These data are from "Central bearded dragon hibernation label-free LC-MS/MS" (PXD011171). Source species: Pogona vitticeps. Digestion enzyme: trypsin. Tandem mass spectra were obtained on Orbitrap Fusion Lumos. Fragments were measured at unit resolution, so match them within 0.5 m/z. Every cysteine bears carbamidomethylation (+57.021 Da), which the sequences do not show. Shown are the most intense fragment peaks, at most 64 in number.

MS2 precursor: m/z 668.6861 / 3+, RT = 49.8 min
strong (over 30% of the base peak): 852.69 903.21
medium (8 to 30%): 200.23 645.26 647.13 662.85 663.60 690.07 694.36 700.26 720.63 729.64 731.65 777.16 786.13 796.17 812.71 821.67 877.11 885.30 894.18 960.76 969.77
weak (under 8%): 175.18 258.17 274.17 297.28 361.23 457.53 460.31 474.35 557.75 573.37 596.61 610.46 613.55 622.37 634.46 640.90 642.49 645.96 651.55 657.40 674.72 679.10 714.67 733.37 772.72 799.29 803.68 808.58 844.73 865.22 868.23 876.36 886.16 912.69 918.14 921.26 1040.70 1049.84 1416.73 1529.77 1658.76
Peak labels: 460.31 [y4], 610.46 [y11++], 674.72 [y12++ +E], 731.65 [y13++ +I], 796.17 [y14++ +E], 852.69 [y15++ +L], 903.21 [y16++ +T], 645.26 [y17+++ +K], 200.23 [b2 +AK], 651.55 [b12++], 808.58 [b15++ +NEA], 865.22 [b16++ +L], 258.17 [y2-H2O], 894.18 [y16-H2O++], 642.49 [b12-H2O++], 662.85 [parent-H2O+++]
Putative peptide: AKTLEIEATRGMNEALEK (prob. 0.99)
Elemental formula: C84H146N24O30S; Theoretical neutral mass: 2003.0357 Da; Cleavages seen: 11 of 17; Source protein: Neurofilament light polypeptide (NEFL, A0ABM5EP57); Species: Pogona vitticeps